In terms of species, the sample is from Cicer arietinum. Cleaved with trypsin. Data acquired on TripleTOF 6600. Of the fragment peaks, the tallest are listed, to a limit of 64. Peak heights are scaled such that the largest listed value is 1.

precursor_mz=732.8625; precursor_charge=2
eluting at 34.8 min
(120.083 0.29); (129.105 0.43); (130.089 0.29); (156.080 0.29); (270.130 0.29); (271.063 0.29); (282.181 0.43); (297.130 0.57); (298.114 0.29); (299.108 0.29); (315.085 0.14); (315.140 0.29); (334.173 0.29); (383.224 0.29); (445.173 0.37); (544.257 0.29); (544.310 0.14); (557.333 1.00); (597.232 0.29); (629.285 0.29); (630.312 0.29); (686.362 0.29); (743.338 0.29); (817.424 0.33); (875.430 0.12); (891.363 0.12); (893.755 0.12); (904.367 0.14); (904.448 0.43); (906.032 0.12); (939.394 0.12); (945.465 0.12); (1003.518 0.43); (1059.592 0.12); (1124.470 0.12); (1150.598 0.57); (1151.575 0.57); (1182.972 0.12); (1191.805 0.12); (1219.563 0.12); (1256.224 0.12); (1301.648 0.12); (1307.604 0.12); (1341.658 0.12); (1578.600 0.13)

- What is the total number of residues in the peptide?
  12 residues.

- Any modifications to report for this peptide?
  No, none.

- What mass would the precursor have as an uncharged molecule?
  It is 1463.710 Da, since (m/z − 1.00728) × 2 gives that value.

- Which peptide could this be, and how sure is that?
  QWFVSMEPLAEK 99%

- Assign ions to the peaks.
  F immonium 120.083
y1-NH3 130.089
internal PLA 282.181
b2-H2O 297.130
b2-NH3 298.114
b2 315.140
b4-NH3 544.257
y5 557.333
b5-H2O 630.312
y6 686.362
y7 817.424
b7-NH3 891.363
y8 904.448
y9 1003.518
y10 1150.598